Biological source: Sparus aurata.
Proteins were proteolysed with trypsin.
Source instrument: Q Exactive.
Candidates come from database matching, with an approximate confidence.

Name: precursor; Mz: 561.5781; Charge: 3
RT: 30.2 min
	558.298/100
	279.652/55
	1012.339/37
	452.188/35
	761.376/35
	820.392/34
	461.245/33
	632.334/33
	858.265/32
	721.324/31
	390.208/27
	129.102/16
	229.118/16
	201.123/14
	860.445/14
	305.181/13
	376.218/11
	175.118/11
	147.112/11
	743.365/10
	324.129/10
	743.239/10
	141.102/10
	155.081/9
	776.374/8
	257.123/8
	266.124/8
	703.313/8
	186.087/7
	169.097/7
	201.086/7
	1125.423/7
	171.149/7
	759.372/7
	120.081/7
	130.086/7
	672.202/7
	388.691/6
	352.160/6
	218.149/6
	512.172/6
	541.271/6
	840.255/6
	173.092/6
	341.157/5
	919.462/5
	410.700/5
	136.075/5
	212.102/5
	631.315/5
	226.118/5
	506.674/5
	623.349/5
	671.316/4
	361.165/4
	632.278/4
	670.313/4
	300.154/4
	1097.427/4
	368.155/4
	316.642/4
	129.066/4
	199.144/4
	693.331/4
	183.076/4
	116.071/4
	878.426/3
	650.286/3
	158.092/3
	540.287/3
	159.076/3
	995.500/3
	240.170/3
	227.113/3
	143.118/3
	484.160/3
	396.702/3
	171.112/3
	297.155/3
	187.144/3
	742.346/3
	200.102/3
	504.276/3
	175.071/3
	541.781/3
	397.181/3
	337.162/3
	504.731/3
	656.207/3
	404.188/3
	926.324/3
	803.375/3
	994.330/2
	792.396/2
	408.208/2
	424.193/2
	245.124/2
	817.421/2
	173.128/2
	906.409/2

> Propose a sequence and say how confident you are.
1. DSGDHC(cam)ADPGIPAGASR, 0.99

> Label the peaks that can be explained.
175.118 y1+
390.208 y4+
461.245 y5+
558.298 y6+
279.652 y6++
512.172 b5+
672.202 b6+
743.239 b7+
858.265 b8+
1012.339 b10+
506.674 b10++
1125.423 b11+
158.092 y1-NH3+
245.124 y2-NH3+
540.287 y6-H2O+
541.271 y6-NH3+
703.313 y14-H2O++
840.255 b8-H2O+
994.330 b10-H2O+
175.071 a2+
1097.427 a11+
200.102 internal AGA
226.118 internal PAG
297.155 internal PAGA
484.160 internal DHC(cam)A
Likely co-fragmented peptide: ITM(ox)QNLNDR, charge 2, m/z 560.77; its peaks: y3+ 404.188, y5+ 631.315, y6+ 759.372, y7+ 906.409